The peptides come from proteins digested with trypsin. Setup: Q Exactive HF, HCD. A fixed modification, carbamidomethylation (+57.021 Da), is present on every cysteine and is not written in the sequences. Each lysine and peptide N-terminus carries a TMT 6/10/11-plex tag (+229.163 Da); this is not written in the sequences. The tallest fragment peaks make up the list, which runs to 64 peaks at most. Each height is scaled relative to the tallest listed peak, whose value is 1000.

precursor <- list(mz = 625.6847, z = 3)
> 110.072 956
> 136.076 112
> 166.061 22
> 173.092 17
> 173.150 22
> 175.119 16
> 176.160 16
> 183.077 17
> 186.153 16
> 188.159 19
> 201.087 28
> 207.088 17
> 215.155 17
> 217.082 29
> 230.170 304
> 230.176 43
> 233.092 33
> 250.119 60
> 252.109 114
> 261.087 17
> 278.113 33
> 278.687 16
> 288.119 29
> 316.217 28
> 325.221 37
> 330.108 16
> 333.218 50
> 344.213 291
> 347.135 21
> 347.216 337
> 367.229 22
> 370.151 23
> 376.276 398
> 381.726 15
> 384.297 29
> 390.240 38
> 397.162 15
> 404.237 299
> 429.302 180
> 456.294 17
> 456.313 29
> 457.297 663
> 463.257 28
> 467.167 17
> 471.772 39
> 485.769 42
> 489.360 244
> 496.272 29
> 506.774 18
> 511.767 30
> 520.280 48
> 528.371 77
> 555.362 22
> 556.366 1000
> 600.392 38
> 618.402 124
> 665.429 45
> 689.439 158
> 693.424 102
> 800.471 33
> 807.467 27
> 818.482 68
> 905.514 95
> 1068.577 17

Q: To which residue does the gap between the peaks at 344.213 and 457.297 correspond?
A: The step is 113.084; leucine or isoleucine (L/I) has residue mass 113.084 and matches it.

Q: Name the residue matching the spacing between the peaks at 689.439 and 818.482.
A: The peaks are 129.043 apart, matching glutamate (E) with residue mass 129.043.

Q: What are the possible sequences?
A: NIVHNYSEAEIK
Posterior probability: 99%

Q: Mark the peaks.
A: imm. H 110.072, imm. Y 136.076, int EA-CO 173.092, int EA-H2O 183.077, int EA 201.087, int SE 217.082, intact tag 230.170, int NY-CO 250.119, int HN 252.109, int NY 278.113, int SEA 288.119, a1 316.217, b1 344.213, b4^2+ 347.216, y1 376.276, b5^2+ 404.237, a2 429.302, b2 457.297, b6^2+ 485.769, y2 489.360, b7-H2O^2+ 520.280, a3 528.371, b3 556.366, y3-H2O 600.392, y3 618.402, a4 665.429, y4 689.439, b4 693.424, y5-H2O 800.471, b5 807.467, y5 818.482, y6 905.514, y7 1068.577

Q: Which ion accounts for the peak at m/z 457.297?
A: m/z 457.297: b2, the first 2 residues (NI), charge 1+.

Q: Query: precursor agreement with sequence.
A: Compared with the calculated m/z (625.6841), the error amounts to +1.0 ppm.

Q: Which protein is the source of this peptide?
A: Epsin-1 (EPN1, Q9Y6I3), residues 12 to 23 (not unique: other genes encoding it, 1).